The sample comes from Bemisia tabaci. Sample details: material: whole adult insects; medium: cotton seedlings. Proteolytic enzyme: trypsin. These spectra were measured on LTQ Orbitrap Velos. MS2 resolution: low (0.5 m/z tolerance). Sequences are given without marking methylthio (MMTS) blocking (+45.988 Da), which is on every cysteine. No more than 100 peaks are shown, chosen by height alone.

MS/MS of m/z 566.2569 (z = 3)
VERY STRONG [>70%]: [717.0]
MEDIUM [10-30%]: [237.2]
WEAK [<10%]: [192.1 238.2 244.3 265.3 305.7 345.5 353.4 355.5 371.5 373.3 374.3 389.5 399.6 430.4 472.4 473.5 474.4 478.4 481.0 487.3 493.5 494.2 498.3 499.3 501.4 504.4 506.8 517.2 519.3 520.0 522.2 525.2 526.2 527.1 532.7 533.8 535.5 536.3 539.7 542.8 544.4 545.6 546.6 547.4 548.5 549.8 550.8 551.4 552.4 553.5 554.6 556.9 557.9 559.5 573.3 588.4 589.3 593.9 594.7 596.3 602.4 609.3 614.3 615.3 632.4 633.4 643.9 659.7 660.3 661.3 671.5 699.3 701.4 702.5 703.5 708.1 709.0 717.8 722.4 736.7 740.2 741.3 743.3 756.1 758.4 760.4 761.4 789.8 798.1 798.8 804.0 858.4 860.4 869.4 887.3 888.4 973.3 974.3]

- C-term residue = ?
  R = arginine.

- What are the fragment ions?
  660.3 (y6) | 602.4 (y10++) | 659.7 (y11++ +D) | 717.0 (y12++ +N) | 532.7 (y13+++ +Y) | 265.3 (b2 +TY) | 237.2 (a2) | 661.3 (y6 iso1)

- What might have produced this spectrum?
  TYNDDQYHSVEAVR (confidence 0.99)

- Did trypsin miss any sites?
  No, none.

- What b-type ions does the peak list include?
  b2.